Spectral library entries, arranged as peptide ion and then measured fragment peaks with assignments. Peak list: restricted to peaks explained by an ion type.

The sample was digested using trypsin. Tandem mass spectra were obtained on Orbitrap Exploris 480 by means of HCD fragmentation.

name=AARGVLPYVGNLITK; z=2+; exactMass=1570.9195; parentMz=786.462
mz height Annotation
129.1021 34 y1-H2O
130.0862 18 y1-NH3
147.1126 38 y1
172.0715 8 internal GN
200.1390 5 internal NL-CO
215.1387 8 internal IT
228.1336 4 internal NL
230.1496 19 y2-H2O
248.1600 100 y2
261.1232 5 internal PY
271.1396 11 internal VGN
285.1554 11 internal GNL
299.1824 9 b3
333.2081 18 b7^2
361.2440 30 y3
414.7393 14 b8^2
427.2765 5 a5
438.2451 5 b5-NH3
455.2708 11 b5
464.2737 32 b9^2
474.3281 9 y4
492.7842 29 b10^2
531.2562 10 internal PYVGN
540.3611 10 a6
549.8057 31 b11^2
551.3301 4 b6-NH3
568.3560 70 b6
588.3690 4 y5
606.3480 51 b12^2
644.3393 10 internal PYVGNL
645.3953 16 y6
713.4131 6 b14^2
744.4613 7 y7
777.4622 13 precursor-H2O^2
777.9602 18 precursor-NH3^2
800.4768 8 a8
828.4725 60 b8
899.5457 19 a9
927.5399 40 b9
984.5612 35 b10
1004.5772 25 y9
1070.6083 7 a11
1098.6046 85 b11
1117.6609 6 y10
1183.6940 42 a12
1211.6877 58 b12
1273.7522 4 y12
1274.7555 4 y12 iso1
1296.7771 42 a13
1324.7732 46 b13
1397.8185 6 a14
1398.8301 7 a14 iso1
1425.8206 14 b14
Confidence: fairly confident, 90%

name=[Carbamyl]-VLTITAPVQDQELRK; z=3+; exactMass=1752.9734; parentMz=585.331
mz height Annotation
129.1023 23 y1-H2O
130.0863 11 y1-NH3
143.0815 51 b1
145.0974 9 internal TA-CO
147.1129 11 y1
169.1335 17 internal PV-CO
173.0914 5 internal TA
187.1438 41 internal LT-CO
197.1284 15 internal PV
215.1390 22 internal LT
256.1658 15 b2
270.1446 8 internal TAP
298.1763 11 internal TIT-H2O
316.1874 9 internal TIT
325.1877 6 internal PVQ
339.2027 25 b3-H2O
357.2138 5 b3
369.2140 10 internal TAPV
440.2143 7 internal PVQD
452.2860 5 b4-H2O
508.2802 5 y8^2
556.8063 100 y9^2
592.3272 22 y10^2
642.8511 23 y11^2
673.4020 17 y5
699.3920 7 y12^2
749.9190 5 y13^2
788.4278 20 y6
916.4869 32 y7
1015.5548 9 y8
1112.6066 81 y9
1183.6387 16 y10
1284.6910 25 y11
Confidence: fairly confident, 85%

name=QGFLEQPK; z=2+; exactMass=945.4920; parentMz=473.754
mz height Annotation
120.0808 78 immonium F
129.1022 16 y1-H2O
130.0863 5 y1-NH3
147.1127 16 y1
158.0924 4 a2
168.0766 21 b2-H2O
169.0605 12 b2-NH3
177.1022 5 internal GF-CO
186.0870 9 b2
205.0967 2 internal GF
215.1395 2 internal LE-CO
226.1547 16 y2-H2O
233.1644 9 internal FL-CO
240.0978 5 internal EQ-H2O
243.1337 8 internal LE
244.1653 100 y2
258.1079 5 internal EQ
261.1592 5 internal FL
307.6792 4 y5^2
315.1449 10 b3-H2O
316.1289 8 b3-NH3
318.1808 2 internal GFL
333.1557 5 b3
354.2134 16 y3-H2O
355.1968 24 y3-NH3
371.1912 5 internal LEQ
372.2244 10 y3
381.2131 2 y6^2
390.2022 2 internal FLE
428.2291 11 b4-H2O
429.2084 4 b4-NH3
447.2228 2 internal GFLE
464.7477 52 precursor-H2O^2
483.2560 16 y4-H2O
501.2663 44 y4
518.2609 2 internal FLEQ
557.2717 22 b5-H2O
596.3398 2 y5-H2O
614.3507 40 y5
685.3303 22 b6-H2O
761.4196 17 y6
818.4409 13 y7
Confidence: confident, 99%